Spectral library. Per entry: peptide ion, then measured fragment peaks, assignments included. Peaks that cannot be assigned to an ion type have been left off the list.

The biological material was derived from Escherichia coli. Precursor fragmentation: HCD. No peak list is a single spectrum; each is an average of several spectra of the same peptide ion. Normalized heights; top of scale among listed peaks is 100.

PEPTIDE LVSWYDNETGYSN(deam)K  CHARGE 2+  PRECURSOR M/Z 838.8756
129.102 10 y1-H2O
130.086 4 y1-NH3
136.076 14 Imm-Y
147.113 9 y1
159.092 35 Imm-W
185.165 100 a2
187.107 5 VS internal
213.160 53 b2
244.092 4 NE internal
244.129 4 y2-H2O
246.123 41 SW-CO internal
256.108 4 SW-H2O internal
262.139 15 y2
274.118 43 SW internal
282.181 9 b3-H2O
300.192 21 b3
331.161 3 y3-H2O
349.171 22 y3
437.181 6 SWY internal
468.260 7 b4-H2O
512.235 8 y4
522.183 2 YDNE internal
552.208 2 SWYD internal
569.257 20 y5
670.305 23 y6
680.771 2 y11-NH3++
689.283 2 y11++
781.338 3 y7-H2O
799.348 8 y7
896.359 3 y8-NH3
913.390 22 y8
1010.404 4 y9-H2O
1011.393 4 y9-NH3
1028.417 44 y9
1173.468 5 y10-H2O
1191.481 66 y10
1377.562 15 y11
1446.582 5 y12-H2O
1464.593 44 y12
1563.660 2 y13
Confidence: 99%